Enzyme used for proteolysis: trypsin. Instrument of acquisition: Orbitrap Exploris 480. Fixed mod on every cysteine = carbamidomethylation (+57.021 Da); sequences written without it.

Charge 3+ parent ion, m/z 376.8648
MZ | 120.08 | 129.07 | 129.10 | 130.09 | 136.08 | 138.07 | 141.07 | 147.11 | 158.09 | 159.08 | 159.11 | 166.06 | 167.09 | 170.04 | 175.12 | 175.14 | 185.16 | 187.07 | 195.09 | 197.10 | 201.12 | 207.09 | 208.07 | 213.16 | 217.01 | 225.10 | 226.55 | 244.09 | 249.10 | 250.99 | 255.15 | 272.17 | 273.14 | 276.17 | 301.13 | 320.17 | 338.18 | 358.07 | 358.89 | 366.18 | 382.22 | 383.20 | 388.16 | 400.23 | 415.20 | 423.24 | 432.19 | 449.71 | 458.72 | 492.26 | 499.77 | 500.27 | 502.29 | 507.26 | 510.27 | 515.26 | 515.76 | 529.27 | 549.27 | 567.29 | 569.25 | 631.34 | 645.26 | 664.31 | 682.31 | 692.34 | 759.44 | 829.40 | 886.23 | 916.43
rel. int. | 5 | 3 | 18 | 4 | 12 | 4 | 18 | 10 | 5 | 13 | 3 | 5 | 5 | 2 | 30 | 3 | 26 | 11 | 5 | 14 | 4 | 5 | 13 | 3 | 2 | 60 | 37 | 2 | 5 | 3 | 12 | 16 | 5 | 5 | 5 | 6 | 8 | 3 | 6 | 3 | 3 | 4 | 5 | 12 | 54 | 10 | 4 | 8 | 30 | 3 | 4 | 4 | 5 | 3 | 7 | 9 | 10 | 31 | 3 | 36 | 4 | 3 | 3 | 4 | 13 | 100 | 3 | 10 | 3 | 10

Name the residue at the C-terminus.
Arginine, R.

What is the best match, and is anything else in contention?
VISHYEQPR (99%)

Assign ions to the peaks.
136.08: imm(Y), 158.09: y1-NH3, 175.12: y1, 185.16: a2, 197.10: internal SH-CO, 201.12: internal IS, 207.09: internal SH-H2O, 213.16: b2, 225.10: internal SH, 255.15: y2-NH3, 272.17: y2, 273.14: internal HY-CO, 301.13: internal HY, 320.17: internal ISH-H2O, 338.18: internal ISH, 383.20: y3-NH3, 388.16: internal SHY, 400.23: y3, 415.20: y6 2+, 449.71: y7-H2O 2+, 458.72: y7 2+, 515.26: y8 2+, 515.76: y8 2+ iso1, 529.27: y4, 692.34: y5, 829.40: y6, 916.43: y7

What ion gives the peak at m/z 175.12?
The signal at m/z 175.12 is annotated y1: the last residue (R), charge 1+.

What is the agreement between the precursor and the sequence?
Since the calculated m/z is 376.8647, the error works out to +0.2 ppm.

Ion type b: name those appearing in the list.
b2.

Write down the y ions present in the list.
y1, y2, y3, y4, y5, y6, y7 and y8.